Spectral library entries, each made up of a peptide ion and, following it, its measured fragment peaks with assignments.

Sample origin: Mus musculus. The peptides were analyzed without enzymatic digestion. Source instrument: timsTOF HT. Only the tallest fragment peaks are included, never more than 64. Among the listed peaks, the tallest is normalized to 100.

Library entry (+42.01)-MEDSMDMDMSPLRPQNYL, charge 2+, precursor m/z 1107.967
peak 295.164 / 8 y2
peak 409.204 / 4 y3
peak 418.130 / 7 b3
peak 449.135 / 6 internal-DSMD
peak 487.152 / 22 b4-H2O
peak 503.226 / 10 internal-PQNY
peak 505.162 / 20 b4
peak 578.174 / 12
peak 580.175 / 4
peak 617.299 / 7 y5-NH3
peak 618.190 / 13 b5-H2O
peak 634.320 / 100 y5
peak 636.202 / 16 b5
peak 733.211 / 7 b6-H2O
peak 751.227 / 22 b6
peak 790.424 / 22 y6
peak 793.439 / 3
peak 818.682 / 3
peak 824.242 / 7
peak 882.266 / 7 b7
peak 883.273 / 12
peak 909.902 / 3
peak 928.339 / 4
peak 979.281 / 6 b8-H2O
peak 981.652 / 4
peak 989.133 / 5
peak 997.284 / 5
peak 997.303 / 12 b8
peak 1000.552 / 38 y8
peak 1006.094 / 3
peak 1031.183 / 3
peak 1032.943 / 3
peak 1034.418 / 3
peak 1039.649 / 3
peak 1042.414 / 12 b17 2+
peak 1048.285 / 4
peak 1055.568 / 4
peak 1063.156 / 4
peak 1073.513 / 3
peak 1075.891 / 4
peak 1080.937 / 3
peak 1083.487 / 5
peak 1086.224 / 4
peak 1087.585 / 17 y9
peak 1098.964 / 6 precursor-H2O 2+
peak 1099.396 / 4
peak 1106.336 / 4
peak 1109.776 / 19
peak 1110.026 / 14
peak 1110.881 / 3
peak 1115.187 / 3
peak 1122.181 / 4
peak 1132.341 / 3
peak 1155.691 / 4
peak 1176.565 / 4
peak 1180.302 / 3
peak 1181.555 / 4
peak 1184.059 / 3
peak 1215.359 / 4 b10
peak 1217.356 / 4
peak 1220.738 / 4
peak 1227.547 / 4
peak 1254.171 / 4
peak 1260.594 / 3
Estimated probability: 0.99

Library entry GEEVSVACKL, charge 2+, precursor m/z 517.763
peak 229.117 / 3 internal-EV
peak 232.108 / 4
peak 257.129 / 3
peak 259.093 / 4 internal-EE
peak 282.104 / 3
peak 303.144 / 4
peak 307.601 / 5
peak 316.113 / 34 b3
peak 321.165 / 4
peak 333.685 / 3
peak 334.228 / 3
peak 338.136 / 3
peak 358.177 / 3
peak 361.153 / 8 internal-SVAC
peak 363.206 / 9 y3
peak 369.181 / 4
peak 370.157 / 3
peak 384.207 / 4
peak 387.185 / 5 a4
peak 397.205 / 5
peak 400.197 / 3
peak 403.141 / 3
peak 403.161 / 4
peak 403.223 / 6
peak 415.186 / 6 b4
peak 416.232 / 4 y4-H2O
peak 434.243 / 34 y4
peak 435.204 / 4
peak 439.740 / 3
peak 451.181 / 3
peak 451.217 / 4
peak 454.263 / 3
peak 458.521 / 6
peak 468.248 / 3
peak 486.780 / 3
peak 488.229 / 4
peak 489.251 / 5 y9 2+
peak 502.216 / 14 b5
peak 506.105 / 3
peak 507.258 / 6
peak 510.156 / 5
peak 533.312 / 6 y5
peak 534.314 / 6
peak 568.340 / 4
peak 576.296 / 3
peak 584.290 / 4
peak 593.138 / 4
peak 602.337 / 7 y6-H2O
peak 607.339 / 3
peak 612.385 / 3
peak 613.370 / 3
peak 620.344 / 100 y6
peak 623.086 / 3
peak 705.864 / 3
peak 717.429 / 3
peak 718.355 / 6
peak 719.414 / 33 y7
peak 730.297 / 3
peak 757.313 / 3 b8-H2O
peak 830.439 / 9 y8-H2O
peak 835.402 / 3
peak 848.455 / 32 y8
peak 849.469 / 3
peak 937.504 / 3
Estimated probability: 0.99